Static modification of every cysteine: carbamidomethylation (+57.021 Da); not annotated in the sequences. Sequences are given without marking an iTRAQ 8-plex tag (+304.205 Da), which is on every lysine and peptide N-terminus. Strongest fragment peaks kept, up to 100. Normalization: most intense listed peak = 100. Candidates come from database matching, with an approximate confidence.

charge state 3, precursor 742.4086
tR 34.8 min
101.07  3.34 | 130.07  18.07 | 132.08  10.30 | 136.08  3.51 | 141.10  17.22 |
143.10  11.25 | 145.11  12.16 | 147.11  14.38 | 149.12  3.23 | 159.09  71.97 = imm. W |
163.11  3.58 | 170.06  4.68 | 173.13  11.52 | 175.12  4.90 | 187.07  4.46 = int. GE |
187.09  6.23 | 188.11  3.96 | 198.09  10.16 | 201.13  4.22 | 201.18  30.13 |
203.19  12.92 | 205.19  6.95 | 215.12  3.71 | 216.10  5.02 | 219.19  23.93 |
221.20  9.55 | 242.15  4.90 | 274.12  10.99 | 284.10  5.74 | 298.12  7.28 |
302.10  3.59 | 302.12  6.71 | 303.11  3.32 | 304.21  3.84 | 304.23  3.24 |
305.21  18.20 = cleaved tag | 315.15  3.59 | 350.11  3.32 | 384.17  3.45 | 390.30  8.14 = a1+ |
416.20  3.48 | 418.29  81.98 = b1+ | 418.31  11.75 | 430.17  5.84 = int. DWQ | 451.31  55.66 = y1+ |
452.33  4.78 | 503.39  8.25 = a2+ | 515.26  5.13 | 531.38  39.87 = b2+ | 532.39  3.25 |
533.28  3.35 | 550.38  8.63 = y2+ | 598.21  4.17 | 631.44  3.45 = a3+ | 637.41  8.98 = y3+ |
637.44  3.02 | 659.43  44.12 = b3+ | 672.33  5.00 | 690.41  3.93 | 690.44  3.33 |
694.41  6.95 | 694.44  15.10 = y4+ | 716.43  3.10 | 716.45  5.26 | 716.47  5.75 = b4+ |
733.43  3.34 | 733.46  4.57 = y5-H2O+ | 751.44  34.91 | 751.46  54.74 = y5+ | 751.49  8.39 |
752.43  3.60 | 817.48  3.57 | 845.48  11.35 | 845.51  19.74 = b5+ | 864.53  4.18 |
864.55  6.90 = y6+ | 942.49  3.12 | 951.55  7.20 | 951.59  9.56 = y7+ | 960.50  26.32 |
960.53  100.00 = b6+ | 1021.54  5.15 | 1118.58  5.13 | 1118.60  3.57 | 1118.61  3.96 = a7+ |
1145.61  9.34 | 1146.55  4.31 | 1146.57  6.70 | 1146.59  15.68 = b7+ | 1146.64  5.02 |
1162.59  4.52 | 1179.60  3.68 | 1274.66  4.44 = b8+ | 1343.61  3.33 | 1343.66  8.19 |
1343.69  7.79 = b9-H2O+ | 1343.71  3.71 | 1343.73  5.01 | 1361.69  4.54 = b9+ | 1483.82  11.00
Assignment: LLQGEDWQSIGGSVK
Confidence in the match: high
PTMs: only the fixed ones | Molecular formula: C85[13C]14H161N25[15N]2O30 | Precursor mass error: -12.3 ppm | Share of listed intensity explained: 53% | Bond coverage: 14 of 14 | From protein: Bet v I/Major latex protein domain-containing protein (Ahy_A08g040489, A0A445C009) | Position in protein: 43-57 | Observed mass: 2224.204 Da | Order not shown by the fragments: none

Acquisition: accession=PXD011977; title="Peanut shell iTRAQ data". Species of origin: Arachis hypogaea. Recorded for this sample: run type: fraction series; material: shell; extract: high-pH reversed-phase peptide fraction; itraq channels: mixed treatment conditions. Proteins were proteolysed with trypsin. The instrument in this experiment was TripleTOF 5600.